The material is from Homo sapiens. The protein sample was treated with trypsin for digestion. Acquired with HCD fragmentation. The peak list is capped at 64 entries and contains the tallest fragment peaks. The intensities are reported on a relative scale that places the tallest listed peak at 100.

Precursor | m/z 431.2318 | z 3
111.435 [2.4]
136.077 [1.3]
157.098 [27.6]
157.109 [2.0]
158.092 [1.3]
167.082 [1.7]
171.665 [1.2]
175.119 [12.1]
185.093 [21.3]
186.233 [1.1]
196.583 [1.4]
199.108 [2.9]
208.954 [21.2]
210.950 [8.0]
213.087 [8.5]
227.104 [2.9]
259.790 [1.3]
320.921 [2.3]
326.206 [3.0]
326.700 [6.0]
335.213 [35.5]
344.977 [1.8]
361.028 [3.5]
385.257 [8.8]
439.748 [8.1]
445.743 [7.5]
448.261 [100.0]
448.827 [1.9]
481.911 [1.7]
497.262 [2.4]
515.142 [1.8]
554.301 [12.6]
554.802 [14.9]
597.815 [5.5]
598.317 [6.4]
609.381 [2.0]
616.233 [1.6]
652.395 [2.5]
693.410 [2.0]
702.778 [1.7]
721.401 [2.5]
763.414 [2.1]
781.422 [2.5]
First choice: PSPDPEQRPLR (prob. 99%)
Molecular formula: C55H90N18O18 | Calculated mass: 1290.6680 Da | From protein: Transcription factor ETV6 (ETV6, P41212) | Position in protein: 192-202 | Observed mass: 1290.674 Da | Stretches of unproven order: P3-D4, P5-E6, Q7-R8, P9-L10
Ion assignments: 175.12 y1; 385.26 y3; 335.21 y5^2+; 448.26 y7^2+; 554.30 y9^2+; 597.82 y10^2+; 185.09 b2; 157.11 y1-18; 158.09 y1-17; 652.40 y5-17; 326.70 y5-17^2+; 439.75 y7-17^2+; 497.26 y8-17^2+; 167.08 b2-18; 157.10 a2; 199.11 int. PE-28; 213.09 int. PD; 227.10 int. PE; 721.40 int. PEQRPL; 554.80 y9^2+ isotope; 598.32 y10^2+ isotope